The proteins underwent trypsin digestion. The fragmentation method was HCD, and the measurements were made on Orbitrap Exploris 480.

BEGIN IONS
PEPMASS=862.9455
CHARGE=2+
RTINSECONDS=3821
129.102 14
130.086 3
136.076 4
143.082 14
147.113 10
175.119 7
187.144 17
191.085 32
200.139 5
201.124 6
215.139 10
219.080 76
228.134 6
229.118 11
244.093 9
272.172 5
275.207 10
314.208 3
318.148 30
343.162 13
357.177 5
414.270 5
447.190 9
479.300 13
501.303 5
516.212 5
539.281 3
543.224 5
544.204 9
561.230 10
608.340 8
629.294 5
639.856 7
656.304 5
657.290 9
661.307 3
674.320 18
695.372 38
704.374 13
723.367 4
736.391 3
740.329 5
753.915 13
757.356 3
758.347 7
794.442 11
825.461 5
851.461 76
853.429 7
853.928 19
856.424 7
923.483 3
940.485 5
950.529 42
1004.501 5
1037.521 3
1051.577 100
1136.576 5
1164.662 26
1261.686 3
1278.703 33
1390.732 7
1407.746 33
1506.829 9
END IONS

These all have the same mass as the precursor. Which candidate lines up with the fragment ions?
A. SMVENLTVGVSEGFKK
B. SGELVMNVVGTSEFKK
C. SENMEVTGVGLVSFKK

Result: A, SMVENLTVGVSEGFKK.

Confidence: 99%
Fragment annotation:
y1-H2O: 129.102
y1-NH3: 130.086
y1: 147.113
int(LT-CO): 187.144
a2: 191.085
int(NL-CO): 200.139
int(TV): 201.124
int(LT): 215.139
b2: 219.080
int(NL): 228.134
int(VE): 229.118
int(EN): 244.093
y2: 275.207
int(LTV): 314.208
b3: 318.148
int(VEN): 343.162
int(ENL): 357.177
b4: 447.190
y4: 479.300
b5-H2O: 543.224
b5-NH3: 544.204
b5: 561.230
y5: 608.340
y12++: 639.856
b6-H2O: 656.304
b6-NH3: 657.290
b6: 674.320
y6: 695.372
y13++: 704.374
y14++: 753.915
b7-H2O: 757.356
y7: 794.442
y8: 851.461
b8-H2O: 856.424
y9: 950.529
y10: 1051.577
y11: 1164.662
y12-NH3: 1261.686
y12: 1278.703
y13-NH3: 1390.732
y13: 1407.746